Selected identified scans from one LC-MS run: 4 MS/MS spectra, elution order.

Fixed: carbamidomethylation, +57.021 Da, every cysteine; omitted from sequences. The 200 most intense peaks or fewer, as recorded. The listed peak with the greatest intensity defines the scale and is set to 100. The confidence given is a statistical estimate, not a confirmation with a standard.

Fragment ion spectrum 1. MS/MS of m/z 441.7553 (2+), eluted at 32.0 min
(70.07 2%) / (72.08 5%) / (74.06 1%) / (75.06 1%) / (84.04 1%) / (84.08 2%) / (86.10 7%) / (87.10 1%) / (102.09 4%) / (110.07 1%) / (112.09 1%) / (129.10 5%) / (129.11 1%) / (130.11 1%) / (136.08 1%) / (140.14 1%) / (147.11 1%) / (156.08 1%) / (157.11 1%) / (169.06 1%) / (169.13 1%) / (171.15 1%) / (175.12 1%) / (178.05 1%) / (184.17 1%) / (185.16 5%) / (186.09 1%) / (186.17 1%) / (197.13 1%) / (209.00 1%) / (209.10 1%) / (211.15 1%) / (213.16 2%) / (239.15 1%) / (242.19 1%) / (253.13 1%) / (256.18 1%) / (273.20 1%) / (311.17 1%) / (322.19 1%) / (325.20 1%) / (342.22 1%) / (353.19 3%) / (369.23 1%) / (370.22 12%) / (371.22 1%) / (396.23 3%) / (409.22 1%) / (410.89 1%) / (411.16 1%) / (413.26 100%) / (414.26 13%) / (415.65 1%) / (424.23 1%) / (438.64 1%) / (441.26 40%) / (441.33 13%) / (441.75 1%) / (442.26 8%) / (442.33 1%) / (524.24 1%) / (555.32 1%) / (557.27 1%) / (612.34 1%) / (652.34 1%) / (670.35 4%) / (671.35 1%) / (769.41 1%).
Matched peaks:
  147.11 y1 +K
  555.32 y5
  670.35 y6 +D
  769.41 y7 +V
  213.16 b2 +LV
  129.10 y1-H2O
  242.19 y2-H2O
  652.34 y6-H2O
  185.16 a2
  441.75 precursor++
  72.08 imm V
  74.06 imm T
  84.08 imm K-NH3
  86.10 imm L/I
  110.07 imm H
  87.10 imm L/I iso1
  130.11 y1-H2O iso1
  186.17 a2 iso1
Matches:
- LVDTGHLK, probability 90%
PTMs: none
Share of listed intensity explained: 14%
Neutral mass: 881.496 Da

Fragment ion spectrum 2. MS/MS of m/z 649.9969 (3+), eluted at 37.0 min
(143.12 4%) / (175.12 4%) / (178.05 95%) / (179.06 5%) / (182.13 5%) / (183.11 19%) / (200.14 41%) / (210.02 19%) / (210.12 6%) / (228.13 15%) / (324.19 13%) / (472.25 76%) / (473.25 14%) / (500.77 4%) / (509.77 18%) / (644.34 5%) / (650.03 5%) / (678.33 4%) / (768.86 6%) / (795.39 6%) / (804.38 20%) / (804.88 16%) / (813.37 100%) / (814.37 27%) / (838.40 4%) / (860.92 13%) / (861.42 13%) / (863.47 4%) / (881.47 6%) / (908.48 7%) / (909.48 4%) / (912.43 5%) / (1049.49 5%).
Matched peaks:
  175.12 y1 +R
  472.25 y4 +PAE
  813.37 y7 +PED
  912.43 y8 +V
  1049.49 y9 +H
  768.86 y14++
  804.38 y15++ +A
  860.92 y16++ +I
  228.13 b2 +QV
  795.39 y15-H2O++
  210.12 b2-H2O
  324.19 b3-NH3
  881.47 b9-H2O
  509.77 b10-H2O++
  200.14 a2
  473.25 y4 iso1
  804.88 y15++ iso1
  814.37 y7 iso1
  861.42 y16++ iso1
Matches:
- QVIAESGLTHVPEDPAER, probability 90%
PTMs: none
Share of listed intensity explained: 69%
Neutral mass: 1946.969 Da

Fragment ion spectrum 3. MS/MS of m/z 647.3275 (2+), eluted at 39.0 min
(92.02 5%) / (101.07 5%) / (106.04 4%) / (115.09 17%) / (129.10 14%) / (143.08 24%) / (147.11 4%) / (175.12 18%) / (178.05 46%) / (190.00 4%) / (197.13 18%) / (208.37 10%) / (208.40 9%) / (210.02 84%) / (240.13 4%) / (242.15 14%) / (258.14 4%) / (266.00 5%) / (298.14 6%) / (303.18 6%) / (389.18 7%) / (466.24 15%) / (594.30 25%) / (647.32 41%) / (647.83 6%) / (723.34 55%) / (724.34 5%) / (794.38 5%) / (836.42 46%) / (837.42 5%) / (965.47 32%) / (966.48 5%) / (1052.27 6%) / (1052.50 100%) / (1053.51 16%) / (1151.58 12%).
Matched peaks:
  175.12 y1 +R
  303.18 y2 +Q
  466.24 y3 +Y
  594.30 y4 +Q
  723.34 y5 +E
  836.42 y6 +I
  965.47 y7 +E
  1052.50 y8 +S
  143.08 b2 +AA
  242.15 b3 +V
  115.09 a2
  647.32 precursor++
  258.14 internal AVS
  101.07 imm Q
  724.34 y5 iso1
  837.42 y6 iso1
  966.48 y7 iso1
  1053.51 y8 iso1
Matches:
- AAVSEIEQYQR, probability 99%
PTMs: none
Share of listed intensity explained: 63%
Neutral mass: 1292.640 Da

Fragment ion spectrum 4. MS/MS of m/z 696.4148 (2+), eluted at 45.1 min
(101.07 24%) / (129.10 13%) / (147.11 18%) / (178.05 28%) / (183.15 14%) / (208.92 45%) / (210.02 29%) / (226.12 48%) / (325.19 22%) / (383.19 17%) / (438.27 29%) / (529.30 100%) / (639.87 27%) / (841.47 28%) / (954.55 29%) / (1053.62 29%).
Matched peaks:
  147.11 y1 +K
  529.30 y5
  841.47 y8 +VNV
  954.55 y9 +L
  1053.62 y10 +V
  639.87 y12++ +PQ
  438.27 b4
  129.10 y1-H2O
  183.15 a2
  226.12 internal PQ
  325.19 internal PQV
  383.19 internal PVAD
  101.07 imm Q
Matches:
- LPQVLVNVPVADK, probability 99%
PTMs: none
Share of listed intensity explained: 80%
Neutral mass: 1390.815 Da

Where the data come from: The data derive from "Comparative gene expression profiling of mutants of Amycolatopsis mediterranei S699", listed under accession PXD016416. Sample organism: Amycolatopsis mediterranei S699. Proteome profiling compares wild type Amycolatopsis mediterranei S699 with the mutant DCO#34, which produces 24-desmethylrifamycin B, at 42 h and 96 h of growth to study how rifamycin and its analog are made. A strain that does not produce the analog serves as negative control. The peptides come from proteins digested with trypsin. What were the spectra measured on? Q Exactive.